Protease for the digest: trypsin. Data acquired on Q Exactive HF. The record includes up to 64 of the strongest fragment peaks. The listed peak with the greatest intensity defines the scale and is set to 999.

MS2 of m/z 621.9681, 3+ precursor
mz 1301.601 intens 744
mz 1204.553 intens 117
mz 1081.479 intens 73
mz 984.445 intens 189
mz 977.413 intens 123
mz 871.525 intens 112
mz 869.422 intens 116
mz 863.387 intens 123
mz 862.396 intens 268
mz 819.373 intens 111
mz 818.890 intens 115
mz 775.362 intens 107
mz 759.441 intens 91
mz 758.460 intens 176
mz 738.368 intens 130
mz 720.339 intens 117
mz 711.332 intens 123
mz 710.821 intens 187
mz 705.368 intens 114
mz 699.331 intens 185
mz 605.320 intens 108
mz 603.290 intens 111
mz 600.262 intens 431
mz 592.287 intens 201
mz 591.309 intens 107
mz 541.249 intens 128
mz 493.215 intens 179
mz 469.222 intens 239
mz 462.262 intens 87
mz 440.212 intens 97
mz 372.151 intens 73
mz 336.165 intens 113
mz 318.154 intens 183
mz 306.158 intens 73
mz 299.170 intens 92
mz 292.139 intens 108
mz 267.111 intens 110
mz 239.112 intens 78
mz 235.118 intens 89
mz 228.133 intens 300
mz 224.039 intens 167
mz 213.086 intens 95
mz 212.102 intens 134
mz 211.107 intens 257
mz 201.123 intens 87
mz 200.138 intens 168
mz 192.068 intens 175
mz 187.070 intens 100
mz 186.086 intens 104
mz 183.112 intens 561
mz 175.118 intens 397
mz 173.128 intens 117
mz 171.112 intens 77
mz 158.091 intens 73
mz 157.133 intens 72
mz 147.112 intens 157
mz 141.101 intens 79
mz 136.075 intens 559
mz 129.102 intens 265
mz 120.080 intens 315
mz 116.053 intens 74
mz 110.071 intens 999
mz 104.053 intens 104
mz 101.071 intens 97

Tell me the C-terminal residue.
R (arginine).

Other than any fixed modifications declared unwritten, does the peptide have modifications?
None to report.

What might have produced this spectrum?
LNPTHPNIDYVMYMR
Chance of being right: 99%
Alternatives: none in contention

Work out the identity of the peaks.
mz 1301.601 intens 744 y10
mz 1204.553 intens 117 y9
mz 1081.479 intens 73 none
mz 984.445 intens 189 none
mz 977.413 intens 123 y7
mz 871.525 intens 112 none
mz 869.422 intens 116 none
mz 863.387 intens 123 none
mz 862.396 intens 268 y6
mz 819.373 intens 111 none
mz 818.890 intens 115 y13++
mz 775.362 intens 107 none
mz 759.441 intens 91 none
mz 758.460 intens 176 none
mz 738.368 intens 130 none
mz 720.339 intens 117 none
mz 711.332 intens 123 y11-NH3++
mz 710.821 intens 187 y11-H2O++
mz 705.368 intens 114 none
mz 699.331 intens 185 y5
mz 605.320 intens 108 none
mz 603.290 intens 111 none
mz 600.262 intens 431 y4
mz 592.287 intens 201 none
mz 591.309 intens 107 none
mz 541.249 intens 128 none
mz 493.215 intens 179 none
mz 469.222 intens 239 y3
mz 462.262 intens 87 none
mz 440.212 intens 97 int. PNID
mz 372.151 intens 73 none
mz 336.165 intens 113 int. PTH
mz 318.154 intens 183 int. PTH-H2O
mz 306.158 intens 73 y2
mz 299.170 intens 92 none
mz 292.139 intens 108 none
mz 267.111 intens 110 none
mz 239.112 intens 78 int. TH
mz 235.118 intens 89 y3++
mz 228.133 intens 300 b2
mz 224.039 intens 167 none
mz 213.086 intens 95 none
mz 212.102 intens 134 int. NP
mz 211.107 intens 257 b2-NH3
mz 201.123 intens 87 none
mz 200.138 intens 168 a2
mz 192.068 intens 175 none
mz 187.070 intens 100 none
mz 186.086 intens 104 none
mz 183.112 intens 561 none
mz 175.118 intens 397 y1
mz 173.128 intens 117 none
mz 171.112 intens 77 none
mz 158.091 intens 73 y1-NH3
mz 157.133 intens 72 none
mz 147.112 intens 157 none
mz 141.101 intens 79 none
mz 136.075 intens 559 Y immonium
mz 129.102 intens 265 none
mz 120.080 intens 315 none
mz 116.053 intens 74 none
mz 110.071 intens 999 H immonium
mz 104.053 intens 104 M immonium
mz 101.071 intens 97 none

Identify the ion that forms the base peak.
m/z 110.071: H immonium, the immonium ion of histidine.